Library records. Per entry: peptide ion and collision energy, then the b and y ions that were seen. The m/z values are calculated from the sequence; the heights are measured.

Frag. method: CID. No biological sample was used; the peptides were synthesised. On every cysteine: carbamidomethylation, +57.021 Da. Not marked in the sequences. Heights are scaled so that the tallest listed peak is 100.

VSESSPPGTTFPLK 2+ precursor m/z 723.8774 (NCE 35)
```text
260.197, Intensität 1 [y2]
316.150, Intensität 1 [b3]
357.250, Intensität 7 [y3]
382.221, Intensität 1 [y7^2+]
403.182, Intensität 2 [b4]
479.274, Intensität 5 [y9^2+]
490.214, Intensität 10 [b5]
504.318, Intensität 4 [y4]
522.790, Intensität 1 [y10^2+]
566.306, Intensität 1 [y11^2+]
587.267, Intensität 1 [b6]
605.366, Intensität 2 [y5]
630.827, Intensität 4 [y12^2+]
674.343, Intensität 4 [y13^2+]
684.320, Intensität 1 [b7]
741.341, Intensität 1 [b8]
763.435, Intensität 1 [y7]
842.389, Intensität 2 [b9]
860.488, Intensität 7 [y8]
943.437, Intensität 2 [b10]
957.540, Intensität 100 [y9]
1044.572, Intensität 11 [y10]
1090.505, Intensität 6 [b11]
1131.604, Intensität 8 [y11]
1187.558, Intensität 1 [b12]
1260.647, Intensität 1 [y12]
1300.642, Intensität 2 [b13]
1347.679, Intensität 1 [y13]
```

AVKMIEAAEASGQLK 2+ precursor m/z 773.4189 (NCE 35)
```text
260.197, Intensität 3 [y2]
299.208, Intensität 4 [b3]
372.210, Intensität 1 [b7^2+]
388.255, Intensität 2 [y3]
402.217, Intensität 1 [y8^2+]
430.248, Intensität 21 [b4]
445.277, Intensität 13 [y4]
472.250, Intensität 2 [b9^2+]
502.256, Intensität 6 [y10^2+]
532.309, Intensität 19 [y5]
543.332, Intensität 25 [b5]
551.284, Intensität 1 [b11^2+]
603.346, Intensität 28 [y6]
624.319, Intensität 2 [y12^2+]
643.824, Intensität 6 [b13^2+]
672.375, Intensität 19 [b6]
688.366, Intensität 100 [y13^2+]
700.366, Intensität 10 [b14^2+]
732.389, Intensität 42 [y7]
743.412, Intensität 30 [b7]
803.426, Intensität 35 [y8]
814.449, Intensität 20 [b8]
874.463, Intensität 49 [y9]
943.492, Intensität 15 [b9]
1003.505, Intensität 81 [y10]
1014.529, Intensität 15 [b10]
1101.561, Intensität 15 [b11]
1116.589, Intensität 64 [y11]
1158.582, Intensität 3 [b12]
1247.630, Intensität 52 [y12]
1286.641, Intensität 5 [b13]
1375.725, Intensität 4 [y13]
1399.725, Intensität 8 [b14]
```

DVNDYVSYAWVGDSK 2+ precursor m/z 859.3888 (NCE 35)
```text
329.146, Intensität 2 [b3]
349.172, Intensität 5 [y3]
406.193, Intensität 19 [y4]
444.173, Intensität 7 [b4]
463.224, Intensität 1 [y8^2+]
505.262, Intensität 24 [y5]
556.275, Intensität 1 [y10^2+]
607.236, Intensität 18 [b5]
637.806, Intensität 1 [y11^2+]
691.341, Intensität 47 [y6]
695.320, Intensität 1 [y12^2+]
706.304, Intensität 31 [b6]
752.341, Intensität 13 [y13^2+]
762.378, Intensität 43 [y7]
793.336, Intensität 12 [b7]
801.875, Intensität 1 [y14^2+]
925.441, Intensität 28 [y8]
956.400, Intensität 11 [b8]
1012.473, Intensität 100 [y9]
1027.437, Intensität 22 [b9]
1111.542, Intensität 48 [y10]
1213.516, Intensität 15 [b10]
1274.605, Intensität 11 [y11]
1312.584, Intensität 20 [b11]
1369.606, Intensität 7 [b12]
1389.632, Intensität 5 [y12]
1484.633, Intensität 4 [b13]
1503.675, Intensität 3 [y13]
1571.665, Intensität 1 [b14]
```